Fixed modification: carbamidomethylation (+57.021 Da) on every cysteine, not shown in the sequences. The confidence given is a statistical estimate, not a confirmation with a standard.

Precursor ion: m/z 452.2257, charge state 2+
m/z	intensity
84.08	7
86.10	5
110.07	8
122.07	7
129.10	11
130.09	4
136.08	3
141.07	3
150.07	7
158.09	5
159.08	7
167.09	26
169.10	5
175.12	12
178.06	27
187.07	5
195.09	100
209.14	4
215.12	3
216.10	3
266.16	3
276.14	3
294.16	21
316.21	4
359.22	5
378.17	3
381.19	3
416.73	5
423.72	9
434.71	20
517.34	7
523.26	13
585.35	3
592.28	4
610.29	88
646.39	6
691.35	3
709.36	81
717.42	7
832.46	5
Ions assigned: 175.12 [y(1) +R], 523.26 [y(5)], 610.29 [y(6) +S], 709.36 [y(7) +V], 423.72 [y(8)^2+ +H], 195.09 [b(2) +GH], 294.16 [b(3) +V], 381.19 [b(4) +S], 158.09 [y(1)-NH3], 215.12 [y(2)-NH3], 378.17 [y(3)-NH3], 592.28 [y(6)-H2O], 691.35 [y(7)-H2O], 276.14 [b(3)-H2O], 167.09 [a(2)], 266.16 [a(3)], 141.07 [int SA-H2O], 159.08 [int SA], 216.10 [int SAG], 110.07 [imm H], 136.08 [imm Y]
ID: GHVSAGYGR
ID confidence: firm, 99%
Lower-ranked matches: none found
Modifications: none | Calculated mass: 902.4359 Da | Precursor mass error: +1.1 ppm | Explained intensity: 74% | Protein: Ribosomal protein RPL27A (RPL27A, A0A125YTM2) | Species: Toxoplasma gondii

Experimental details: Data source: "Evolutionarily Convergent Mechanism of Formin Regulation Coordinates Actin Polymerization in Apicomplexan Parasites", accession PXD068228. The sample was prepared from Toxoplasma gondii ME49. Cleaved with trypsin. Mass spectrometer used: Orbitrap Eclipse.